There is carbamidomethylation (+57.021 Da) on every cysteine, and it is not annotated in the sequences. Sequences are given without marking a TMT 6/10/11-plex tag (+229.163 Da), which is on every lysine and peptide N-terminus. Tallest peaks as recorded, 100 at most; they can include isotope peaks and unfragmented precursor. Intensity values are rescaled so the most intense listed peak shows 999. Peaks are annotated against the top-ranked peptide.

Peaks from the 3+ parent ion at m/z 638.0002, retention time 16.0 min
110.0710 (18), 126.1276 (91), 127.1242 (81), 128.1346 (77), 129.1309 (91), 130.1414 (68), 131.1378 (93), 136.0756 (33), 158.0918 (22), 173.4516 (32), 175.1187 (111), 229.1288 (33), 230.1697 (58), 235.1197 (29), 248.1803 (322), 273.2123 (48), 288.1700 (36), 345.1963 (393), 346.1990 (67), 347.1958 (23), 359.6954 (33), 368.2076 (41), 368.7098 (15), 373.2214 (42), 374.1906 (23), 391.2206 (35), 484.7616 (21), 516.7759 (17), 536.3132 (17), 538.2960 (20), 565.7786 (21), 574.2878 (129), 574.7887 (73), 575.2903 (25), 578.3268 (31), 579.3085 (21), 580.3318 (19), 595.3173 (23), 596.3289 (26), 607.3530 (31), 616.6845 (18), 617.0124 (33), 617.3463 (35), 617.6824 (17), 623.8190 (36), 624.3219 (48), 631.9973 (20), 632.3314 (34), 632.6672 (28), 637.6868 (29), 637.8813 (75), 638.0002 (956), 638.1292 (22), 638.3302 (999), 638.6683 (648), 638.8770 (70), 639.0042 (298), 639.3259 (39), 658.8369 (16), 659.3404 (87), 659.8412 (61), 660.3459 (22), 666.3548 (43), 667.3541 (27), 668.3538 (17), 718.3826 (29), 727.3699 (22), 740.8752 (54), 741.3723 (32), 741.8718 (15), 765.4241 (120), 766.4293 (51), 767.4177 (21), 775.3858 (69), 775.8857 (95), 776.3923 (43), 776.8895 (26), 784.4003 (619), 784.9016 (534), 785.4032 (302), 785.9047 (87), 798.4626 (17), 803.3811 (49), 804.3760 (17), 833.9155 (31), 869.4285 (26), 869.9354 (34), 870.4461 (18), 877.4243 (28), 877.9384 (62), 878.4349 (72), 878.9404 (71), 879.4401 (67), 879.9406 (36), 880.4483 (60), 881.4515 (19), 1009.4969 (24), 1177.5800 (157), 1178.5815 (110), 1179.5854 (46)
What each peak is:
m/z 638.33: parent^3 iso1
m/z 638.00: parent^3
m/z 638.67: parent^3 iso2
m/z 784.40: b12^2
m/z 784.90: b12^2 iso1
m/z 345.20: b1
m/z 785.40: b12^2 iso2
m/z 639.00: parent^3 iso3
m/z 1177.58: y11
m/z 574.29: b8^2
m/z 765.42: y7
m/z 175.12: y1
m/z 1178.58: y11 iso1
m/z 775.89: b12-17^2
m/z 131.14: reporter
m/z 129.13: reporter
m/z 126.13: reporter
m/z 785.90: b12^2 iso3
m/z 659.34: b10^2
m/z 127.12: reporter
m/z 128.13: reporter
m/z 574.79: b8^2 iso1
m/z 775.39: b12-18^2
m/z 130.14: reporter
m/z 346.20: b1 iso1
m/z 659.84: b10^2 iso1
m/z 230.17: cleaved tag
m/z 740.88: b11^2
m/z 766.43: y7 iso1
m/z 624.32: b9^2 iso1
m/z 1179.59: y11 iso2
m/z 666.35: y6
m/z 776.39: b12-17^2 iso1
m/z 368.21: b4^2
m/z 623.82: b9^2
m/z 391.22: PHR internal
m/z 632.33: parent-17^3
m/z 869.94: b14^2 iso1
m/z 136.08: immonium Y
m/z 229.13: y2-17
m/z 359.70: b4-17^2
m/z 741.37: b11^2 iso1
m/z 833.92: b13^2
m/z 235.12: PH internal
m/z 718.38: b4-17
m/z 632.67: parent-17^3 iso1
m/z 667.35: y6 iso1
m/z 869.43: b14^2
m/z 776.89: b12-17^2 iso2
m/z 575.29: b8^2 iso2
m/z 1009.50: y9
m/z 595.32: y5
m/z 660.35: b10^2 iso2
m/z 158.09: y1-17
m/z 727.37: y13-17^2
m/z 579.31: b3
m/z 565.78: b8-17^2
m/z 632.00: parent-18^3
m/z 110.07: immonium H
m/z 516.78: b7^2
m/z 668.35: y6 iso2
m/z 658.84: y12-17^2
m/z 368.71: b4^2 iso1
m/z 741.87: b11^2 iso2
Top candidate: DPHRPAEDVAYSVAR (confidence 99%)
PTMs: only the fixed ones
Formula: C80[13C]4H131N24[15N]O26
Monoisotopic mass: 1910.9802 Da
Cleavages seen: 12 of 14
Stretches of unproven order: P2-H3, P5-A6

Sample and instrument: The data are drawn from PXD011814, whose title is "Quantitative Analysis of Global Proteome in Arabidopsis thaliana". Sample source (organism): Arabidopsis thaliana. The sample: material: seedling. The protease here was trypsin. Instrument and fragmentation method: Q Exactive, HCD.